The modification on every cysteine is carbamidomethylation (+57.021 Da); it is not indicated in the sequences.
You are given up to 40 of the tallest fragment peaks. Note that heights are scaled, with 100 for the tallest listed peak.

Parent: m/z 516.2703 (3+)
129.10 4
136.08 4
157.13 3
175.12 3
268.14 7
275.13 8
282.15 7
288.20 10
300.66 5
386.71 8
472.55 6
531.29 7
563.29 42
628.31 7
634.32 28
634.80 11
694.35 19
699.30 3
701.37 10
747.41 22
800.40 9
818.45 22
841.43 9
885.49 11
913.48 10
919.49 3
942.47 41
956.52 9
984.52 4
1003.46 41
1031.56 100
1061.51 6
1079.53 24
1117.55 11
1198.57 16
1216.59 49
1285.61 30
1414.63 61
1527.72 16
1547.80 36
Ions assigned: y1-H2O+ (129.10); y5++ (282.15); y5+ (563.29); b5+ (628.31); y6+ (634.32); y7+ (747.41); b7+ (800.40); y8+ (818.45); a8+ (885.49); b8+ (913.48); y9+ (919.49); a9+ (956.52); b9+ (984.52)
Shortlist:
* M(+15.99)QKE(-18.01)ITALAPSTMK [35%]
Observed mass: 1545.789 Da

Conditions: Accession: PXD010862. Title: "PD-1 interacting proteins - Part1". Origin (species): Mus musculus. Sample details: material: CD4+ effector T cells; extract: Strep-Tactin affinity purification of PD-1 complexes. Digestion protease: trypsin. The peptides were measured on Orbitrap Fusion Lumos. Where isotope peaks gave a fragment's charge, it was converted to its singly charged m/z.